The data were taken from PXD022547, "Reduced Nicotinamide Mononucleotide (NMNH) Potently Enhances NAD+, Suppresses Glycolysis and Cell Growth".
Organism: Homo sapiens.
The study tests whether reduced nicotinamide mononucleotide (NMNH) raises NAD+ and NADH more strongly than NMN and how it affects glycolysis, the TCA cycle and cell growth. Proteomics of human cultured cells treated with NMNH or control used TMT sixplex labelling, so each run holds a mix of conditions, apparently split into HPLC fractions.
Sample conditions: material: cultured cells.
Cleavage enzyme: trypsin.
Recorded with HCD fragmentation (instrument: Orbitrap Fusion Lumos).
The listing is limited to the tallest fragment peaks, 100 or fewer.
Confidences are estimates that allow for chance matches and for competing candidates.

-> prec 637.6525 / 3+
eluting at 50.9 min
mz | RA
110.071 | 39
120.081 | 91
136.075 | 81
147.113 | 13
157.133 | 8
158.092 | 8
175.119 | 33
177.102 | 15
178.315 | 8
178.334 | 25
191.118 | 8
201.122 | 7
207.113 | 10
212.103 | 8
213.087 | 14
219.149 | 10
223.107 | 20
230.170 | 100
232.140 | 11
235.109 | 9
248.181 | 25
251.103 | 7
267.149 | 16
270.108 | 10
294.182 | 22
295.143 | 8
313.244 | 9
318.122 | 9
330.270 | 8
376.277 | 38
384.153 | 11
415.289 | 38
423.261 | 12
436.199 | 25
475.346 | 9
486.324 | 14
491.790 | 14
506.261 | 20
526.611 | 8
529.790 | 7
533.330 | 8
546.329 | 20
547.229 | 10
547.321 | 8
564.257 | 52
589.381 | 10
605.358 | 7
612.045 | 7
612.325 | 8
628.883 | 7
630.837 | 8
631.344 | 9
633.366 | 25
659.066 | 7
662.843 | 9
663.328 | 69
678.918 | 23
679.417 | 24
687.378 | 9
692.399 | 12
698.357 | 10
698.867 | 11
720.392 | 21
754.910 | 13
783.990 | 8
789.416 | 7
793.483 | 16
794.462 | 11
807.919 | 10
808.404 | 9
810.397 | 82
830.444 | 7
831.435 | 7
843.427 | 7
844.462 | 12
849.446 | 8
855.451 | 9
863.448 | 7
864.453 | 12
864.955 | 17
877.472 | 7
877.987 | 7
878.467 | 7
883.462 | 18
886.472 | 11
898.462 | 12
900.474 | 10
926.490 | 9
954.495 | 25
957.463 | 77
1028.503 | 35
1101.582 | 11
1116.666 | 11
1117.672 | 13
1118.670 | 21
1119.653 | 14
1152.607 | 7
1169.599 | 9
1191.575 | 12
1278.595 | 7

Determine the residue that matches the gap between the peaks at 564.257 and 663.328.
Peak-to-peak difference 99.071; matches valine (V), residue mass 99.068.

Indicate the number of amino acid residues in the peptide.
Peptide length = 14 residues.

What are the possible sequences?
GK[TMT6plex]MSSYAFFVQTC[Carbamidomethyl]R
Probability: 0.99
Runners-up: none

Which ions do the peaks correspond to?
120.081 is immonium F | 136.075 is immonium Y | 158.092 is y1-17 | 175.119 is y1 | 207.113 is internal YA-28 | 223.107 is internal SY-28 | 230.170 is whole tag | 235.109 is internal YA | 251.103 is internal SY | 267.149 is internal FF-28 | 295.143 is internal FF | 318.122 is y2-17 | 415.289 is b2 | 436.199 is y3 | 546.329 is b3 | 547.229 is y4-17 | 564.257 is y4 | 633.366 is b4 | 663.328 is y5 | 692.399 is a5 | 720.392 is b5 | 810.397 is y6 | 883.462 is b6 | 954.495 is b7 | 957.463 is y7 | 1028.503 is y8 | 1191.575 is y9 | 1278.595 is y10

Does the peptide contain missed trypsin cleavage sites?
After K2; 1 in total.